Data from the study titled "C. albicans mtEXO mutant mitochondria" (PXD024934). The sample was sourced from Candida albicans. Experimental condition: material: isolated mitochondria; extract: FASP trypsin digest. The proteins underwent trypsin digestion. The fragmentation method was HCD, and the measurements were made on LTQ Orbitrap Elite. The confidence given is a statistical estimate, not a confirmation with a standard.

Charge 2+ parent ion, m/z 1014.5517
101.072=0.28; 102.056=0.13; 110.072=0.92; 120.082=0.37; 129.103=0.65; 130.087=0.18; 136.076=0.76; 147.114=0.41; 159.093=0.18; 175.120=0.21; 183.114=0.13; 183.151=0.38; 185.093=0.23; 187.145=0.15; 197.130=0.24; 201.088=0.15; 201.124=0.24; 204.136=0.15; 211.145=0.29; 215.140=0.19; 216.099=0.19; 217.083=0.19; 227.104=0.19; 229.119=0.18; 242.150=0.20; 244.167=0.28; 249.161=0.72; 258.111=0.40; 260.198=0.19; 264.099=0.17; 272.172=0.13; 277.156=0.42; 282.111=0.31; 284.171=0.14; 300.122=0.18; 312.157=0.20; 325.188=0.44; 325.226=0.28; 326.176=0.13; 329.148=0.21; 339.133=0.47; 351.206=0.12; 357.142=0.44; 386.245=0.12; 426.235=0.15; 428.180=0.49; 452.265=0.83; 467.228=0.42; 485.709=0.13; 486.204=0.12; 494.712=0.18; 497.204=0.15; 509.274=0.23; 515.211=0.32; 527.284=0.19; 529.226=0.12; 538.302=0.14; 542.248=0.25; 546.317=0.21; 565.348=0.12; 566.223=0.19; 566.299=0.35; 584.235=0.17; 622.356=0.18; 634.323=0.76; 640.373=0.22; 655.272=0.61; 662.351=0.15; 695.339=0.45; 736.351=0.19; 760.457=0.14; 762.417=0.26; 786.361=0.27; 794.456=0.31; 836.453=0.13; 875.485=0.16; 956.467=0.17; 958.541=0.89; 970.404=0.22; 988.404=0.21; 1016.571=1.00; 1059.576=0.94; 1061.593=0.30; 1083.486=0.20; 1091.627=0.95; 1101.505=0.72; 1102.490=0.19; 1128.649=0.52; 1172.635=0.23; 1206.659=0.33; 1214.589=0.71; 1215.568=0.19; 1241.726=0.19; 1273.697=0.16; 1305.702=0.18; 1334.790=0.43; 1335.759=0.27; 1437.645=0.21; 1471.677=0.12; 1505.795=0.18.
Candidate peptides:
1. ESIPINTTLPSN[+0.9840]ALSQITK [medium, 75%]
2. other [very low, 25%]
Neutral mass: 2027.089 Da
Explained peaks: imm(Q) = 101.072; a1+ = 102.056; y1-H2O+ = 129.103; y1-NH3+ = 130.087; y1+ = 147.114; b2+ = 217.083; b3-H2O+ = 312.157; y7+ = 760.457; y8+ = 875.485; y10+ = 1059.576; y11+ = 1172.635; y12+ = 1273.697